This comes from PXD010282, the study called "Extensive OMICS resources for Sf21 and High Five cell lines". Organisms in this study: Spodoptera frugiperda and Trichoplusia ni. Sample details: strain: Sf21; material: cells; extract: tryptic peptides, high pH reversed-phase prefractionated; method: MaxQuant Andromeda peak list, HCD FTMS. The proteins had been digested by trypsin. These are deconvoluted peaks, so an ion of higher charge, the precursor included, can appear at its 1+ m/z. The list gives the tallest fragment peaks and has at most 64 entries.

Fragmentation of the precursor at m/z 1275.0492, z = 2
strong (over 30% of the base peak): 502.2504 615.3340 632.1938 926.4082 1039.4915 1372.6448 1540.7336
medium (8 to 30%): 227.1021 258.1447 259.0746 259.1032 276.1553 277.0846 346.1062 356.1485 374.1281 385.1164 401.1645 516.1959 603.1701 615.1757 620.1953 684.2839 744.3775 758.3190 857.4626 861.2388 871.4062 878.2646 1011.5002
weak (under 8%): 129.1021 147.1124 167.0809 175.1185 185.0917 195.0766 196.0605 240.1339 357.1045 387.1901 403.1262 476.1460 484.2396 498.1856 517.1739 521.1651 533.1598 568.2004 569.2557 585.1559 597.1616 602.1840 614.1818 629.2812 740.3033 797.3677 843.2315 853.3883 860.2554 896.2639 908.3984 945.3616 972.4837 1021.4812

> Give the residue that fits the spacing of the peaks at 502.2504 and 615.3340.
gap=113.0836; residue=leucine or isoleucine (L/I); residue mass=113.0841

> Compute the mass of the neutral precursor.
2548.084 Da, calculated as (m/z − 1.00728) × 2.

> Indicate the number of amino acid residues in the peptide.
The peptide has 23 residues.

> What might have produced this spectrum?
1) EM[Oxidation]SGNDMDIPAPSSEDLELPEEK	secure

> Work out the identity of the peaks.
129.1021 y1-H2O | 147.1124 y1 | 167.0809 PS-H2O internal | 185.0917 PS internal | 227.1021 PE internal | 258.1447 y2-H2O | 259.0746 b2-H2O | 259.1032 SGN internal | 276.1553 y2 | 277.0846 b2 | 346.1062 b3-H2O | 374.1281 SGND internal | 387.1901 y3-H2O | 401.1645 PSSE internal | 403.1262 b4-H2O | 476.1460 NDMD internal | 484.2396 y4-H2O | 502.2504 y4 | 516.1959 PSSED internal | 517.1739 b5-H2O | 569.2557 PAPSSE internal | 615.3340 y5 | 632.1938 b6-H2O | 744.3775 y6 | 857.4626 y7 | 878.2646 b8-H2O | 945.3616 b9-CH4SO | 972.4837 y8 | 1372.6448 y12 | 1540.7336 y14

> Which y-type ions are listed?
y1, y2, y4, y5, y6, y7, y8, y12 and y14.

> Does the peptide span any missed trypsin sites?
It has none.

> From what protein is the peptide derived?
A-kinase anchor protein 200 (LOC118265337, A0A9R0CZ00, Spodoptera frugiperda), residues 423 to 445 (other genes whose proteins hold it: 1).

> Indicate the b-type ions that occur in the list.
b2.